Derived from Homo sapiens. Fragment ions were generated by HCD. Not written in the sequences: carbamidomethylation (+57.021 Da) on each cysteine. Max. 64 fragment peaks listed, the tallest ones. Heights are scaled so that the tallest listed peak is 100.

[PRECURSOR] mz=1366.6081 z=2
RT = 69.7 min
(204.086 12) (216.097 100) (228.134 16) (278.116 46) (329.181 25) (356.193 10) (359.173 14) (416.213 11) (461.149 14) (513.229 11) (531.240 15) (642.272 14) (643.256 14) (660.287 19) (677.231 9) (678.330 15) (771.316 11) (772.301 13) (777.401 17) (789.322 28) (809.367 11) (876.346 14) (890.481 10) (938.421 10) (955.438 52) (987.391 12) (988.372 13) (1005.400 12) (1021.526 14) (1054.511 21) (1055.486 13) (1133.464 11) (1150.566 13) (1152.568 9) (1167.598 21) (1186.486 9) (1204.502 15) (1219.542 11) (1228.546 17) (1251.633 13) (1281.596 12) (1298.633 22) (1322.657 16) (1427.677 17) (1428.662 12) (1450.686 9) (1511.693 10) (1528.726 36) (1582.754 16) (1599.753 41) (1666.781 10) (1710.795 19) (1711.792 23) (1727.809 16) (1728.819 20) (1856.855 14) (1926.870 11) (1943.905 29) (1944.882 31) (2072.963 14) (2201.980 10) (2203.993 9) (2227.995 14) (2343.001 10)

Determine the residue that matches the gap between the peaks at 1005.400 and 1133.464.
For a gap of 128.064, the match is glutamine (Q), with residue mass 128.059.

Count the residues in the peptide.
The peptide is 24 residues long.

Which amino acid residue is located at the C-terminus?
The residue is glutamine (Q).

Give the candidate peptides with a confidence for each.
TNISDEESEQATEMLVHNAQNLMQ
ID confidence: 99%
Lower-ranked matches: none in contention

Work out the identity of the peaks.
216.097	b_2
228.134	int. NI
278.116	y_2
329.181	b_3
356.193	int. QNL
359.173	int. NLM
416.213	b_4
461.149	int. SDEE
513.229	b_5-H2O
531.240	b_5
642.272	b_6-H2O
643.256	b_6-NH3
660.287	b_6
771.316	b_7-H2O
772.301	b_7-NH3
789.322	b_7
876.346	b_8
938.421	y_8-NH3
955.438	y_8
987.391	b_9-H2O
988.372	b_9-NH3
1005.400	b_9
1054.511	y_9
1133.464	b_10
1150.566	y_10-NH3
1167.598	y_10
1186.486	b_11-H2O
1204.502	b_11
1219.542	b_22-NH3^2
1281.596	y_11-NH3
1298.633	y_11
1427.677	y_12
1511.693	y_13-NH3
1528.726	y_13
1582.754	y_14-NH3
1599.753	y_14
1710.795	y_15-NH3
1711.792	y_15-NH3 isotope
1727.809	y_15
1728.819	y_15 isotope
1856.855	y_16
1926.870	y_17-NH3
1943.905	y_17
2072.963	y_18
2201.980	y_19
2227.995	b_20